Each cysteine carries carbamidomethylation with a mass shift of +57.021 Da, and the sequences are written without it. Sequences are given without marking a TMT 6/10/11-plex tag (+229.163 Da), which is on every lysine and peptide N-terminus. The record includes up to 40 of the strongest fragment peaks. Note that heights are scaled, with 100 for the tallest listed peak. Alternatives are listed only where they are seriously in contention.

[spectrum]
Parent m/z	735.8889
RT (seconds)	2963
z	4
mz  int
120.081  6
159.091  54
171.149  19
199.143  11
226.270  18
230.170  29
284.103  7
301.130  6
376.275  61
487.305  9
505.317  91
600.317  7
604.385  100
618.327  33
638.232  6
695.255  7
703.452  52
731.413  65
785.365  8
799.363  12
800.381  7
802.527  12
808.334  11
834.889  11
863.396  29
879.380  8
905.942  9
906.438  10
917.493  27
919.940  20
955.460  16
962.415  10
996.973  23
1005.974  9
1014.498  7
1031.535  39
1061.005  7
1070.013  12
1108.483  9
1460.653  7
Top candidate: GETTLWNPGCDHAGIATQVVVEK, probability 99%
Modifications: only the fixed ones; Chemical formula: C123[13C]8H208N32[15N]2O40S; Calculated monoisotopic mass: 2939.5217 Da; Mass error: +1.6 ppm; Bonds covered: 16 of 22; Source protein: Valine--tRNA ligase (VARS1, P26640); Residues: 372-394; Precursor neutral mass: 2939.526 Da; Order not shown by the fragments: G1-T4, P8-D11
Assigned peaks:
376.28 y1
505.32 y2
604.39 y3
703.45 y4
802.53 y5
618.33 b4
731.41 b5
917.49 b6
1031.54 b7
1460.65 b11
799.36 b12++
834.89 b13++
863.40 b14++
919.94 b15++
955.46 b16++
1005.97 b17++
1070.01 b18++
487.31 y2-H2O
600.32 b4-H2O
1014.50 b7-NH3
996.97 b17-H2O++
1061.01 b18-H2O++
171.15 internal-VV-CO
199.14 internal-VV
301.13 internal-WN
638.23 internal-PGCDHA
159.09 Imm-W
230.17 cleaved tag

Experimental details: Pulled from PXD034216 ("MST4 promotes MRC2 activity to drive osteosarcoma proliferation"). Taxon: Homo sapiens. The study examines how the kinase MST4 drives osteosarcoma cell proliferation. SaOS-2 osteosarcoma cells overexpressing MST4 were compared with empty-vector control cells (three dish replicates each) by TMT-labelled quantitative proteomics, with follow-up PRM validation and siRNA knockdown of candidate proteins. Sample conditions: strain: SaOS-2; material: osteosarcoma cells; tmt mix: MST4 overexpression and empty vector control, three replicates each. Protein digestion was performed with trypsin. Setup: Orbitrap Fusion, HCD.